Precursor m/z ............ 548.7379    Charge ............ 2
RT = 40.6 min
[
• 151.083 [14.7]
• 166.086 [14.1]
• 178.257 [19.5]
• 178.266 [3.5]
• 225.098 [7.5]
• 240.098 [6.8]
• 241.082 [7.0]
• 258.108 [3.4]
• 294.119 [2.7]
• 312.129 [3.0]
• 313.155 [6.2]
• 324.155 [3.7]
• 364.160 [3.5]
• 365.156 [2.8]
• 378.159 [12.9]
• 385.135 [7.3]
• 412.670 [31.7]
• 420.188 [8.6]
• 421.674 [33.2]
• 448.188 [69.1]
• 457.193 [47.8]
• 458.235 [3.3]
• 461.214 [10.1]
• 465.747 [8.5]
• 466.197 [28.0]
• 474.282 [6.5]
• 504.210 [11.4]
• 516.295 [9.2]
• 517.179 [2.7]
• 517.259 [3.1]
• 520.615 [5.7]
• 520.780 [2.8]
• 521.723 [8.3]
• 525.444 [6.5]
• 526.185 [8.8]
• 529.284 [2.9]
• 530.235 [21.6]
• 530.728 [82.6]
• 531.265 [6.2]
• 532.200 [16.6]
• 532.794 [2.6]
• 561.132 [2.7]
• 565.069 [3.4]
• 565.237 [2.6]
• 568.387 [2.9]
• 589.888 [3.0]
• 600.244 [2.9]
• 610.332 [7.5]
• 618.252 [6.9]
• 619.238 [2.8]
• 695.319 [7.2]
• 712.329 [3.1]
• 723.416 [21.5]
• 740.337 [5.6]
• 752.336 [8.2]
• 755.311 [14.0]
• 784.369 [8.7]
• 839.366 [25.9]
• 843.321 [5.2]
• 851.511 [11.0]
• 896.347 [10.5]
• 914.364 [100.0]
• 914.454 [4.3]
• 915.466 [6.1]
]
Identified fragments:
914.364: b9-17
457.193: b9-18^2
421.674: b8-18^2
466.197: b9^2
839.366: y8
530.235: y5-18
532.200: b5-17
166.086: y1
755.311: b7-18
378.159: b7-18^2
461.214: y4
420.188: y8^2
752.336: y7
225.098: SH internal
385.135: b4-17
695.319: y6
241.082: b2-17
618.252: b6-18
240.098: b2-18
843.321: b8-17
324.155: y3
258.108: b2
312.129: SHS internal
619.238: b6-17
294.119: SHS-18 internal
Ranked matches:
#1 QESGFSHSAF | near certain, 99%
Monoisotopic mass: 1095.4621 Da
Mass error: -0.8 ppm
Share of listed intensity explained: 49%
Bond coverage: 6 of 9
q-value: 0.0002
Neutral mass: 1095.461 Da
Order taken from the database: Q1-E2, F5-S6, S8-A9

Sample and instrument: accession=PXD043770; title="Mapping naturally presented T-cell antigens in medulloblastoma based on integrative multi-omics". In terms of species, the sample is from Homo sapiens. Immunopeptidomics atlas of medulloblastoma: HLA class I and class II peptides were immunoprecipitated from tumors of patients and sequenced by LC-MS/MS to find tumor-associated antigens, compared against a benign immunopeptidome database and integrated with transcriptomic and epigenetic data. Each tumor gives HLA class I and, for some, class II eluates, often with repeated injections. Digestion enzyme: none used. Tandem mass spectra were obtained on Orbitrap Fusion Lumos by means of CID fragmentation.